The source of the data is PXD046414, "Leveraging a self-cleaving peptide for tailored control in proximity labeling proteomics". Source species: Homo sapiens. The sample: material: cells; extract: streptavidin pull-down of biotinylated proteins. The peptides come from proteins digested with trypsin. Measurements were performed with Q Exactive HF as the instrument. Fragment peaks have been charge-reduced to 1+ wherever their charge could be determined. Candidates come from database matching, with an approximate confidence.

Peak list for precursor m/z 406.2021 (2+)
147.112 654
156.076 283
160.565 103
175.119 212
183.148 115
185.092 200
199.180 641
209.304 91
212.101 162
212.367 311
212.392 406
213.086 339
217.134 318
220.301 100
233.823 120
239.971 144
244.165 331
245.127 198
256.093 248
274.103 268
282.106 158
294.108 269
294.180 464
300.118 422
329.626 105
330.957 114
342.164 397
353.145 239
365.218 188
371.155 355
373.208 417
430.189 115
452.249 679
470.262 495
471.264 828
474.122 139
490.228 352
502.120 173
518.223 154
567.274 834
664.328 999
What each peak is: y1 = 147.112 | y2 = 294.180 | y3 = 365.218 | y4 = 452.249 | y5 = 567.274 | y6 = 664.328 | b2 = 245.127 | b5 = 518.223 | a2 = 217.134 | a5 = 490.228 | int. DSA-H2O = 256.093 | int. DSA = 274.103 | int. PDS-H2O = 282.106 | int. PDS = 300.118 | int. PDSA = 371.155
Sequence: FPDSAFK, secure, 99%
Chemical formula: C39H54N8O11
Calculated mass: 810.3912 Da
Precursor mass error: -1.9 ppm
Backbone bonds with an ion: 6 of 6
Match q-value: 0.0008
Species: Homo sapiens
Observed mass: 810.390 Da
Order not fixed by the main ion series: none